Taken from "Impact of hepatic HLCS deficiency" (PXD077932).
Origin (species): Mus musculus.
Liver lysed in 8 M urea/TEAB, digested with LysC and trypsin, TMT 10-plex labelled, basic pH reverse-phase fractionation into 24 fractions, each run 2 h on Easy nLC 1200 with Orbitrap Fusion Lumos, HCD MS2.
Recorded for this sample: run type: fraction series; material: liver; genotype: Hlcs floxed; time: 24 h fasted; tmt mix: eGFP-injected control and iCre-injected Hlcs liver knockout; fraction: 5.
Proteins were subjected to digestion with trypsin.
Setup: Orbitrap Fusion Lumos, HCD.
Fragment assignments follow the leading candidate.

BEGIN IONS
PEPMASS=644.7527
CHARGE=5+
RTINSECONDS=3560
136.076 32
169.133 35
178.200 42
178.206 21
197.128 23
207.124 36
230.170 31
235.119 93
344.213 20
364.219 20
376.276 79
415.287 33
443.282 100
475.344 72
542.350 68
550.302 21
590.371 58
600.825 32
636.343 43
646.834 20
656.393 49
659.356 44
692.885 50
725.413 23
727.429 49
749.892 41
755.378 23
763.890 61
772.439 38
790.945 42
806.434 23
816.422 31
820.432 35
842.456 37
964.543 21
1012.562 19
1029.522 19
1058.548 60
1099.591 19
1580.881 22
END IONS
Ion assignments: 169.133: internal-PV-CO, 197.128: internal-PV, 207.124: internal-PH-CO, 230.170: tag ion, 235.119: internal-PH, 344.213: b2, 364.219: y4²⁺, 376.276: y1, 415.287: a3, 443.282: b3, 475.344: y2, 542.350: b4, 550.302: y8²⁺, 590.371: y3, 600.825: y9²⁺, 636.343: y10²⁺, 646.834: b10²⁺, 656.393: b5, 692.885: y11²⁺, 727.429: y4, 755.378: b12-NH3²⁺, 763.890: b12²⁺, 790.945: y13²⁺, 816.422: b6, 820.432: b13²⁺, 842.456: y5, 964.543: y16²⁺, 1012.562: y7, 1058.548: b8, 1099.591: y8, 1580.881: y13
Possible identities: {"(+229.16)-GGVVNC(+57.02)LEPHPHLPVLATSGLDHDVK(+229.16)": "99%"}
Elemental formula: C137[13C]8H233N37[15N]2O41S | Precursor error: -0.1 ppm | Share of listed intensity explained: 82% | Cleavages seen: 19 of 25 | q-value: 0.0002 | From protein: DDB1- and CUL4-associated factor 8 (Dcaf8, Q8N7N5) | Location: 472-497 | Measured neutral mass: 3218.727 Da